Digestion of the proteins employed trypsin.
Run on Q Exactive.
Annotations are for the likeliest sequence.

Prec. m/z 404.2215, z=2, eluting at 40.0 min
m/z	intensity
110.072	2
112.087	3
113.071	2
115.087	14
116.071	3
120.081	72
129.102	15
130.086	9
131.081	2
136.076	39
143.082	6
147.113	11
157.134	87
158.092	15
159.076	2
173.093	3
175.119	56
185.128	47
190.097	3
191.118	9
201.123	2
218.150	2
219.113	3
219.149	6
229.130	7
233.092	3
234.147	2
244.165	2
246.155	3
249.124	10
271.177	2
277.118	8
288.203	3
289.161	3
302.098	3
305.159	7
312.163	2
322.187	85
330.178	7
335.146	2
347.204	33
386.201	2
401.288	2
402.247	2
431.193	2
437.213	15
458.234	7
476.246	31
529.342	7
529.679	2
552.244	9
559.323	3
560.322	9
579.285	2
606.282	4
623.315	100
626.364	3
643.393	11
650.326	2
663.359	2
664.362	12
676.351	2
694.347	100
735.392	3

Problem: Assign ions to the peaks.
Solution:
y1 175.119
y2 246.155
y3 347.204
y4 476.246
y5 623.315
y5++ 312.163
y6 694.347
b2 185.128
y1-NH3 158.092
y2-NH3 229.130
y3-NH3 330.178
y4-H2O 458.234
a2 157.134
internal TA 173.093
internal AF-CO 191.118
internal AF 219.113
internal FE-CO 249.124
internal FE 277.118
R-NH3 immonium 112.087
F immonium 120.081

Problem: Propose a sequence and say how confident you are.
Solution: IAFETAR (0.99)

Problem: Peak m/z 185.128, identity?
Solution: The peak at m/z 185.128 is b2: the first 2 residues (IA), charge 1+.